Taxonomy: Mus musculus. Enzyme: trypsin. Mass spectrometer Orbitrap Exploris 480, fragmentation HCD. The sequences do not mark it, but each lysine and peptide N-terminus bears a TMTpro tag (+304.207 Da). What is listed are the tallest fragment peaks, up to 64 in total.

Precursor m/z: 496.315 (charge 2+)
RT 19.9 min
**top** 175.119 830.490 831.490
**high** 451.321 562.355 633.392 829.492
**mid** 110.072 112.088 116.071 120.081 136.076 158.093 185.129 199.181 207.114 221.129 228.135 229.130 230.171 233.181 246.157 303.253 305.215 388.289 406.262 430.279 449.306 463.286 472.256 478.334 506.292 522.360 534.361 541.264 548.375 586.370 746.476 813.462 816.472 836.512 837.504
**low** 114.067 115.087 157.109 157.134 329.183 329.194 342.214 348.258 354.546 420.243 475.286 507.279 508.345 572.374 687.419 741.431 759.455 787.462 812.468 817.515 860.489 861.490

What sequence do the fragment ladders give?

The 2+ precursor ion, m/z 496.315, has neutral mass 990.615 Da.

From the C-terminus, the y series, with water plus one proton (19.018) as its origin:
y1 175.119: +156.101 = R
y2 246.157: +71.038 = A
y4 430.279: +184.122 = a gap that could be A + L/I
y? 586.370: +156.091 = a gap that could be R, or G + V
From the final y ion to the whole peptide (MH+): 405.25 = T with the terminal +304.21

b ions, from the N-terminus, starting at a proton (1.007):
b1 406.262: +405.255 = T with the terminal +304.21
b2 463.286: +57.024 = G
b3 562.355: +99.069 = V
b4 633.392: +71.037 = A
b5 746.476: +113.084 = L/I
b6 817.515: +71.039 = A
From the final b ion to the full peptide (MH+, water subtracted): 156.10 = R

The matching peptide is TGVAIAR; 990.615 Da is its calculated mass. The ladders do not distinguish L from I.

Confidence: 99%
Annotated peaks: imm R-NH3 (112.09), y1-H2O (157.11), y1-NH3 (158.09), y1 (175.12), int GVA (228.14), y2-NH3 (229.13), y2 (246.16), cleaved tag (305.22), y3-NH3 (342.21), b1 (406.26), y4 (430.28), b2 (463.29), a3 (534.36), b3 (562.36), y6 (586.37), b4 (633.39), b5 (746.48), b6 (817.52)